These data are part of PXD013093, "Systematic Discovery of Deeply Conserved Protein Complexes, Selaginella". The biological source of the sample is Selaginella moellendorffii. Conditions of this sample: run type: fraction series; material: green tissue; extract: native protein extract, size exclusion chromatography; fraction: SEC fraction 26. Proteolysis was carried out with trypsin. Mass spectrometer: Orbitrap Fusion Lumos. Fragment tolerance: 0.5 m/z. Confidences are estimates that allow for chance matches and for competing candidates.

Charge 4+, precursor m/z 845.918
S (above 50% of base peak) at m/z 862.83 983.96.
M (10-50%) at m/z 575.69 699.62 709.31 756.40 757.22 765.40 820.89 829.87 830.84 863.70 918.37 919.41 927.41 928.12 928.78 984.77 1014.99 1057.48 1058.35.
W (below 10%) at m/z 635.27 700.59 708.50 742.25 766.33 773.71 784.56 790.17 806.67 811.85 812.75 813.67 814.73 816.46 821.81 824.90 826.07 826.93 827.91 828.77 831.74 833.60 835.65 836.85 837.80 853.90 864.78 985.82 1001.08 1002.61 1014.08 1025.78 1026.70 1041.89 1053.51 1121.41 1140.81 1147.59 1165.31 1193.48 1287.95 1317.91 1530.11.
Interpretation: VLKPLGADTTGSQFLEPDGM[Oxidation]FPNHIPNPEDK - 90%
Monoisotopic mass: 3379.6395 Da | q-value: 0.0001 | Neutral mass: 3379.643 Da | Order taken from the database: V1-G11, P17-K31
Annotated peaks: y15++ = 862.83; y15+++ = 575.69; y18++ = 1057.48; b11+ = 1053.51; b12+ = 1140.81; b14++ = 708.50; b15++ = 765.40; b16-NH3++ or b16-H2O++ = 820.89; b16++ or y22+++ = 829.87; y16-NH3++ or y16-H2O++ = 918.37; y16++ or b26+++ = 927.41